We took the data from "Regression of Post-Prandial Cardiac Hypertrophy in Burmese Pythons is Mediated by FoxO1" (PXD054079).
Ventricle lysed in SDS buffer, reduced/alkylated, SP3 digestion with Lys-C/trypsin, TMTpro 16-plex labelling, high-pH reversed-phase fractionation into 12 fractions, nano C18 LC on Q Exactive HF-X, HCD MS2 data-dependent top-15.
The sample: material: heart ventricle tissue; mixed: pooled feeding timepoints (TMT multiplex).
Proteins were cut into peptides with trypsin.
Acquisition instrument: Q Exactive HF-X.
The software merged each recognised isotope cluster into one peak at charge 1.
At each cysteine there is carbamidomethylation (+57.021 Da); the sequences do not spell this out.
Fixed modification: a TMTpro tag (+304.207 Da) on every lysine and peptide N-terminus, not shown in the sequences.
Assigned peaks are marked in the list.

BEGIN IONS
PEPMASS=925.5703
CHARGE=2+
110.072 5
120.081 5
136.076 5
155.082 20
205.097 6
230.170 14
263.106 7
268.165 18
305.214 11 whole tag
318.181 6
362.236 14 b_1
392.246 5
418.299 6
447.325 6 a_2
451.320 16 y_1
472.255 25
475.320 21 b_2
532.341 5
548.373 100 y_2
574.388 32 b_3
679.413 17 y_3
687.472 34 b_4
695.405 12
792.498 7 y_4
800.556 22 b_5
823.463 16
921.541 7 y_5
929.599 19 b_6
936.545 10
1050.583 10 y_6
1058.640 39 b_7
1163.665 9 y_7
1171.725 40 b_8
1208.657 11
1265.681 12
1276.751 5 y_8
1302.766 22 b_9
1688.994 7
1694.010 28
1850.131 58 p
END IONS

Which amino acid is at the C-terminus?
Lysine [K].

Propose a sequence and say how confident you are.
1. GIVLLEELMPK	firm, 99%

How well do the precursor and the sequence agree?
The calculated m/z comes out at 925.5695, for an error of +0.9 ppm.

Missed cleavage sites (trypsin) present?
None.

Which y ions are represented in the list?
y1, y2, y3, y4, y5, y6, y7 and y8.